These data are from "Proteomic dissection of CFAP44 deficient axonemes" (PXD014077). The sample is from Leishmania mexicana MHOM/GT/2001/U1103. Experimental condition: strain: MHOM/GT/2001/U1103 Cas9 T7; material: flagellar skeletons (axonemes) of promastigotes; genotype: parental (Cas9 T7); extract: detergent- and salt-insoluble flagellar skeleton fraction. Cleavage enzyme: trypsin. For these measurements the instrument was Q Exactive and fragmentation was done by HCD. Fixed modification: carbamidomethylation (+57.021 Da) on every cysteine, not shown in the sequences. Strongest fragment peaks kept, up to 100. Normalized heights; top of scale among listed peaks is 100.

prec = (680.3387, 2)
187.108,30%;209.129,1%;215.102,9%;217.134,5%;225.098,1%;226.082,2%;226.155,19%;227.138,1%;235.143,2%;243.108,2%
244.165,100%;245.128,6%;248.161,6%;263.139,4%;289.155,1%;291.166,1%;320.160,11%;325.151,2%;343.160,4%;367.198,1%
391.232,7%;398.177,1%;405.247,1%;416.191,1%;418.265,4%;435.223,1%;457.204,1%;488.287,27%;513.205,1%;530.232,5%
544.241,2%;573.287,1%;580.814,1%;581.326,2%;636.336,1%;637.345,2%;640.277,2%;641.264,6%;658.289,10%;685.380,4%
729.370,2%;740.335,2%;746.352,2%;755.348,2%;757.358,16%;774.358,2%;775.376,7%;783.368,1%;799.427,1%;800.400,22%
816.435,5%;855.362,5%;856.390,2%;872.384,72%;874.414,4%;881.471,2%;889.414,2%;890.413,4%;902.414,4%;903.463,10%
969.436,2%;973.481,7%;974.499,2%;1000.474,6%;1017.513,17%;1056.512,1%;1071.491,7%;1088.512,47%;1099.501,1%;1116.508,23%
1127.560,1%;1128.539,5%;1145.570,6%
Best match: DVQNSGRDPFPK
Estimated confidence: firm, 99%
PTMs: none
Monoisotopic mass: 1358.6579 Da
Precursor mass error: +3.7 ppm
Matched intensity: 75%
Protein: DM10 domain-containing protein (LMXM_27_0870, E9AYY9)
Observed mass: 1358.663 Da
Marked peaks:
187.108 a2
215.102 b2
217.134 internal PF-CO
226.155 y2-H2O
227.138 y2-NH3
243.108 internal QN
244.165 y2
245.128 internal PF
325.151 b3-H2O
343.160 b3
391.232 y3
416.191 internal SGRD
457.204 b4
488.287 y4
544.241 b5
573.287 y10++
740.335 b7-NH3
757.358 b7
816.435 y7
855.362 b8-NH3
872.384 b8
903.463 y8
969.436 b9
1000.474 y9-NH3
1017.513 y9
1088.512 a10
1116.508 b10
1127.560 y10-H2O
1128.539 y10-NH3
1145.570 y10